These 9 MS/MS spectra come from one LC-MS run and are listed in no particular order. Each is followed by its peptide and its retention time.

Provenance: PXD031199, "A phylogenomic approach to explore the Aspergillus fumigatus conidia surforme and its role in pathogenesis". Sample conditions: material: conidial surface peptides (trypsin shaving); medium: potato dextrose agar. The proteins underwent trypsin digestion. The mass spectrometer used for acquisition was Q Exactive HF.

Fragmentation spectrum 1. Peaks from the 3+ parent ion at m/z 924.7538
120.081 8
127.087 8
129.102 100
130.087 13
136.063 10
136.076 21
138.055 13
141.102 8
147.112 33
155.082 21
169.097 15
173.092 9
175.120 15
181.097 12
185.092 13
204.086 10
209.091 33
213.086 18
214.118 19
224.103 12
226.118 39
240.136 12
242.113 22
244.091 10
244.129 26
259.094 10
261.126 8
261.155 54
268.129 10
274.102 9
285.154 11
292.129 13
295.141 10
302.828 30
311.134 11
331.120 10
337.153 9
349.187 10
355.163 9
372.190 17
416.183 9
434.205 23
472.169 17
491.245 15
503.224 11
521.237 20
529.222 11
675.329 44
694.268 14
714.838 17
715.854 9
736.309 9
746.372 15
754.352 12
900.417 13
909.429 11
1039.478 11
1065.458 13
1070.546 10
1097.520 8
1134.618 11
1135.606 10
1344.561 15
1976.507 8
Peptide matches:
  [Gln->pyro-Glu]-QPAPGSSSYDKQDYRAEYAPSTENK, probability 99%
Ions assigned: 147.11 y1 | 261.16 y2 | 491.25 y4 | 675.33 y6 | 746.37 y7 | 909.43 y8 | 714.84 y12^2 | 900.42 y15^2 | 1039.48 y17^2 | 209.09 b2 | 434.21 b5 | 521.24 b6 | 1344.56 b13 | 129.10 y1-18 | 130.09 y1-17 | 244.13 y2-17 | 372.19 y3-18 | 503.22 b6-18 | 181.10 a2 | 224.10 int. PGS-18 | 226.12 int. APG | 242.11 int. PGS | 529.22 int. PSTEN | 136.08 imm(Y)
RT (min): 39.4

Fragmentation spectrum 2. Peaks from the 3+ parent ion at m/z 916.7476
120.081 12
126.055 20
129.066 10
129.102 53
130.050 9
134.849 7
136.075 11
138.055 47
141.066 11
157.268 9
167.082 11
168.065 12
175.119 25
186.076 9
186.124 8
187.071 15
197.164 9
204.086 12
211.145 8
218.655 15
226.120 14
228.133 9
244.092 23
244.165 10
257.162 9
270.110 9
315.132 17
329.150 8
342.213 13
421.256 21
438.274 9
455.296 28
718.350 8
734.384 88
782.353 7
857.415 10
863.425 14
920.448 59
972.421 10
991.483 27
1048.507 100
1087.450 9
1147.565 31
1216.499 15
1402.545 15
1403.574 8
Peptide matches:
  KNVLGDDDDDEADQAVGAGEPSEFVR, probability 99%
Ions assigned: 175.12 y1 | 421.26 y3 | 734.38 y6 | 863.43 y7 | 920.45 y8 | 991.48 y9 | 1048.51 y10 | 1147.57 y11 | 342.21 b3 | 455.30 b4 | 972.42 b9 | 1087.45 b10 | 1216.50 b11 | 1402.55 b13 | 257.16 y2-17 | 226.12 b2-17 | 438.27 b4-17 | 129.07 int. GA | 187.07 int. AD | 228.13 int. AVG | 244.09 int. DQ | 315.13 int. ADQ | 120.08 imm(F)
RT (min): 49.0

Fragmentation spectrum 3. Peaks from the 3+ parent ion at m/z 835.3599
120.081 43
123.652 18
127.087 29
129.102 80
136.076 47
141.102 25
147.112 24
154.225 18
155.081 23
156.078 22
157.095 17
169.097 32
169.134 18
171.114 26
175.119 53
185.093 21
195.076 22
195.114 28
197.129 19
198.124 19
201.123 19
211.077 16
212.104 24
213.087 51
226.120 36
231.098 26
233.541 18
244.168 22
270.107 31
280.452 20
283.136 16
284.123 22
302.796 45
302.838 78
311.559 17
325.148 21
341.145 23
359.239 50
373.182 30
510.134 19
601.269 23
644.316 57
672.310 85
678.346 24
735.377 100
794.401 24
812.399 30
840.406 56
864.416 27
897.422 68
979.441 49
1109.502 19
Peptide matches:
  SERPMAPAGPDADDDDEGGFDLAR, probability 99%
Ions assigned: 175.12 y1 | 359.24 y3 | 678.35 y6 | 735.38 y7 | 864.42 y8 | 979.44 y9 | 373.18 b3 | 601.27 b5 | 672.31 b6 | 840.41 b8 | 897.42 b9 | 1109.50 b11 | 644.32 a6 | 226.12 int. PAG | 270.11 int. GPD | 284.12 int. PDA | 341.15 int. AGPD | 120.08 imm(F)
RT (min): 45.8

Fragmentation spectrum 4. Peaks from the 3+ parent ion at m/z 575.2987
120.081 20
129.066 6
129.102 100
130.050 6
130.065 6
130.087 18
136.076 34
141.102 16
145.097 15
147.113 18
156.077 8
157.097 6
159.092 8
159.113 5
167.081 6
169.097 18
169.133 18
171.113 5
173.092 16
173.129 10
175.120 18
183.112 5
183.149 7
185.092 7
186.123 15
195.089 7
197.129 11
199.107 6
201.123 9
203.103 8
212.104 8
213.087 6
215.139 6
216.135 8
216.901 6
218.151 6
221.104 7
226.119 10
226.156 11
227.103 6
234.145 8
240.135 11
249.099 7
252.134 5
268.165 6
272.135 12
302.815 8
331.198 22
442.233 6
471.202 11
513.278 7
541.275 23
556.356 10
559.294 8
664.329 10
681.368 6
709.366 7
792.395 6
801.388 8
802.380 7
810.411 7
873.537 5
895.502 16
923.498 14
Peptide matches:
  RDPTAPATLHGFEPSK, probability 99%
Ions assigned: 147.11 y1 | 234.15 y2 | 331.20 y3 | 664.33 y6 | 801.39 y7 | 272.14 b2 | 541.28 b5 | 709.37 b7 | 810.41 b8 | 923.50 b9 | 559.29 b11^2 | 129.10 y1-18 | 130.09 y1-17 | 216.14 y2-18 | 157.10 y3-18^2 | 442.23 y4-18 | 792.40 b8-18 | 513.28 a5 | 681.37 a7 | 895.50 a9 | 240.14 int. APA | 471.20 int. HGFE | 120.08 imm(F)
RT (min): 40.3

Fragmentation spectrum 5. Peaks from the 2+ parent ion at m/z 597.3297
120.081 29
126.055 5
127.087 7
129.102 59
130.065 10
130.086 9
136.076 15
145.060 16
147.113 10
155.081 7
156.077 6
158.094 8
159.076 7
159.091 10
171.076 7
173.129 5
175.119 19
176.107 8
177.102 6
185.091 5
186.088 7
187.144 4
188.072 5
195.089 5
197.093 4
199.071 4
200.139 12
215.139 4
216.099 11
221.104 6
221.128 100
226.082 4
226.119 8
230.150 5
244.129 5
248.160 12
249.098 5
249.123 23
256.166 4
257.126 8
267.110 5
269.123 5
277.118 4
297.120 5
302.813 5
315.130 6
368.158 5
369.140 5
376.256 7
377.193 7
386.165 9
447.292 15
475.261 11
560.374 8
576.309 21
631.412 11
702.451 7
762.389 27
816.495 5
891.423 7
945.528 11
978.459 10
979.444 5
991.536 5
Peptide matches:
  TFENAAIAKTK, probability 99%
Ions assigned: 147.11 y1 | 248.16 y2 | 376.26 y3 | 447.29 y4 | 560.37 y5 | 631.41 y6 | 702.45 y7 | 816.50 y8 | 945.53 y9 | 249.12 b2 | 129.10 y1-18 | 130.09 y1-17 | 230.15 y2-18 | 221.13 a2 | 256.17 int. AAI | 257.13 int. NAA | 297.12 int. ENA-18 | 315.13 int. ENA | 386.17 int. ENAA | 120.08 imm(F)
Further peaks fit a co-eluting peptide: SGASEWTTAQR (2+), giving 145.06 b2 | 175.12 y1 | 216.10 b3 | 475.26 y4 | 576.31 y5 | 762.39 y6 | 978.46 y8
RT (min): 29.7

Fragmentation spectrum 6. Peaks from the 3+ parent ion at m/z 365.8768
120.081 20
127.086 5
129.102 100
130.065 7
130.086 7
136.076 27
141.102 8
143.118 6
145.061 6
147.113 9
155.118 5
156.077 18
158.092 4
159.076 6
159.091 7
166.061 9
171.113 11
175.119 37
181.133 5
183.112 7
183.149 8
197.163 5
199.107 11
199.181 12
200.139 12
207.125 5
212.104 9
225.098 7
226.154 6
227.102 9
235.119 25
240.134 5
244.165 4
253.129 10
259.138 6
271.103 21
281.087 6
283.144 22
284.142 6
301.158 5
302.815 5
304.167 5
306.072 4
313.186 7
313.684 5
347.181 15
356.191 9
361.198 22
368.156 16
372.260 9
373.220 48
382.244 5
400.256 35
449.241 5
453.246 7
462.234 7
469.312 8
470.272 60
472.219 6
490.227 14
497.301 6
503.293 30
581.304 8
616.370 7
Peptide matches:
  KTGLPEPPTR, probability 99%
Ions assigned: 175.12 y1 | 373.22 y3 | 470.27 y4 | 400.26 b4 | 158.09 y1-17 | 259.14 y2-17 | 356.19 y3-17 | 453.25 y4-17 | 581.30 y5-18 | 382.24 b4-18 | 372.26 a4
RT (min): 30.2

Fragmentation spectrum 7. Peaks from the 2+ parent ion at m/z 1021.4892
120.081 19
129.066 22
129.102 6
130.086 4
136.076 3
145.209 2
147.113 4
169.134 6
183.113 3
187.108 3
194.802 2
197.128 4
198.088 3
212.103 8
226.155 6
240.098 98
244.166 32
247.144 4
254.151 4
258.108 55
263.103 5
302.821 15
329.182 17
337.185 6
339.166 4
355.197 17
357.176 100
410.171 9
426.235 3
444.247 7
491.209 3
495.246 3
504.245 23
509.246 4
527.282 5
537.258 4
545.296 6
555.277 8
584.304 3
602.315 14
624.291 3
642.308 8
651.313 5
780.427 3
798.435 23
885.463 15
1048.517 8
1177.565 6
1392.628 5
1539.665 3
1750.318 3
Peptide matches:
  [Acetyl]-SQVFFDVEYSPVGTAEPK, probability 99%
Ions assigned: 147.11 y1 | 244.17 y2 | 444.25 y4 | 545.30 y5 | 602.32 y6 | 798.44 y8 | 885.46 y9 | 1177.57 y11 | 258.11 b2 | 357.18 b3 | 504.25 b4 | 651.31 b5 | 129.10 y1-18 | 130.09 y1-17 | 226.16 y2-18 | 355.20 y3-18 | 426.24 y4-18 | 527.28 y5-18 | 584.30 y6-18 | 780.43 y8-18 | 240.10 b2-18 | 339.17 b3-18 | 329.18 a3 | 169.13 int. PV-28 | 197.13 int. PV | 247.14 int. VF | 254.15 int. PVG | 263.10 int. FD | 410.17 int. FFD | 491.21 int. FDVE | 555.28 int. PVGTAE | 120.08 imm(F) | 136.08 imm(Y)
RT (min): 61.7

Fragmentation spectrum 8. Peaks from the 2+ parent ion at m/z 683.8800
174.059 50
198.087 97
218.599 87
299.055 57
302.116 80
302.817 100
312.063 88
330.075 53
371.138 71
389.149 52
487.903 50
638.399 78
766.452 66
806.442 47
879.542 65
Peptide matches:
  [Acetyl]-MQSVLQPVIGPR, probability 99%
Ions assigned: 638.40 y6 | 766.45 y7 | 879.54 y8 | 174.06 b1 | 302.12 b2 | 389.15 b3 | 371.14 b3-18
RT (min): 59.8

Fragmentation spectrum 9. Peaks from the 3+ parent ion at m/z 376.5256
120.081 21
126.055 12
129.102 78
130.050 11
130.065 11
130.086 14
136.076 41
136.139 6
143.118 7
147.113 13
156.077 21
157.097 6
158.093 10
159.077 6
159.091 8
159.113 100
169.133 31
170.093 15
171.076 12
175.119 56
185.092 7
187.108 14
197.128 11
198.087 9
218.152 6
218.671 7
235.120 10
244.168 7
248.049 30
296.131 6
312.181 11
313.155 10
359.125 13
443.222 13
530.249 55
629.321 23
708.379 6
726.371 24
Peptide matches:
  SVQSPVSMHR, probability 99%
Ions assigned: 175.12 y1 | 312.18 y2 | 443.22 y3 | 530.25 y4 | 629.32 y5 | 726.37 y6 | 187.11 b2 | 158.09 y1-17 | 159.11 a2 | 157.10 int. SP-28 | 169.13 int. PV-28 | 185.09 int. SP | 197.13 int. PV
RT (min): 30.4